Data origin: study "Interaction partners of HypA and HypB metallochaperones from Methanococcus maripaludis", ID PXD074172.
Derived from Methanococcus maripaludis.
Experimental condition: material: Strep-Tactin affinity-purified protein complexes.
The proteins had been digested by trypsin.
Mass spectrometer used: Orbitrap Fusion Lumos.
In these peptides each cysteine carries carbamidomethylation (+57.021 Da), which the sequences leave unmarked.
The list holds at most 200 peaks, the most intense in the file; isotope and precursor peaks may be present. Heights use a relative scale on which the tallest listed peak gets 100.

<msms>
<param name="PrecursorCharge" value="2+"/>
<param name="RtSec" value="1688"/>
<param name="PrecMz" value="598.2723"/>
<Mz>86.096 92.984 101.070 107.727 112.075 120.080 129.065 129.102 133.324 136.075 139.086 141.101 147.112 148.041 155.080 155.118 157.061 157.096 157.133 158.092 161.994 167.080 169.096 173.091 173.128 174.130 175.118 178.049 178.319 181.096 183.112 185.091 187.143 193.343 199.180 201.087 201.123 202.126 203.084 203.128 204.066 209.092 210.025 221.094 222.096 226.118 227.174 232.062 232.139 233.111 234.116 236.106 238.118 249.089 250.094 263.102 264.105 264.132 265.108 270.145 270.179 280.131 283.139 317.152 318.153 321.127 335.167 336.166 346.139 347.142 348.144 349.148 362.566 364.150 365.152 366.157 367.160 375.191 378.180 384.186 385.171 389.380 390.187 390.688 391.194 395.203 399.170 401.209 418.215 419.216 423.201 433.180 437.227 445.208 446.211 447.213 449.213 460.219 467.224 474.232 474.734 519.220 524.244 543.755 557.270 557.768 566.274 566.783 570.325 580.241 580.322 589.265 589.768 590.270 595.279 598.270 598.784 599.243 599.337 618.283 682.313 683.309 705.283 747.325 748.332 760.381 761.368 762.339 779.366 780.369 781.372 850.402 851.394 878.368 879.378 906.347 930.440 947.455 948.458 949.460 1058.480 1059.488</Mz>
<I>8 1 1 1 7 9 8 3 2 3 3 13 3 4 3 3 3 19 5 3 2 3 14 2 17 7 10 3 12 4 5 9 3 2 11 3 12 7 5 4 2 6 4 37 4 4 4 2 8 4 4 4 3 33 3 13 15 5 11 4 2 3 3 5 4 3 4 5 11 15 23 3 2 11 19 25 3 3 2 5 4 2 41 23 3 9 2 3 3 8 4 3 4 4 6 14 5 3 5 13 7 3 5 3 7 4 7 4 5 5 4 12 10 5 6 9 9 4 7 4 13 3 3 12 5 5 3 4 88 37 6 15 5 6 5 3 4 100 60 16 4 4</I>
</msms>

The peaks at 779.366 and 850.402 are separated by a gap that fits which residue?
Between the peaks lies a gap of 71.036, matching alanine (A), for which the residue mass is 71.037.

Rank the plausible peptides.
{"M(ox)TPAPSAEYGR": "99%"}

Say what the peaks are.
imm(Y) at 136.075, int. PA-CO at 141.101, y1-NH3 at 158.092, int. PA at 169.096, int. AE-CO at 173.091, y1 at 175.118, b2-CH4SO at 185.091, int. AE at 201.087, a2 at 221.094, a2 isotope at 222.096, y2 at 232.139, b2 at 249.089, b2 isotope at 250.094, int. TPA at 270.145, b3 at 346.139, int. AEY at 364.150, y3-NH3 at 378.180, int. PSAE at 385.171, y7^2 at 390.187, y7^2 isotope at 390.688, y3 at 395.203, b4-H2O at 399.170, y9^2 at 474.232, y9^2 isotope at 474.734, y4 at 524.244, p-CH4SO^2 at 566.274, p-H2O^2 at 589.265, p-H2O^2 isotope at 589.768, p-H2O^2 2nd isotope at 590.270, y5 at 595.279, p^2 at 598.270, y6 at 682.313, y7-NH3 at 762.339, y7 at 779.366, y7 isotope at 780.369, y7 2nd isotope at 781.372, y8 at 850.402, y9 at 947.455, y9 isotope at 948.458, y9 2nd isotope at 949.460

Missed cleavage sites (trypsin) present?
No, none.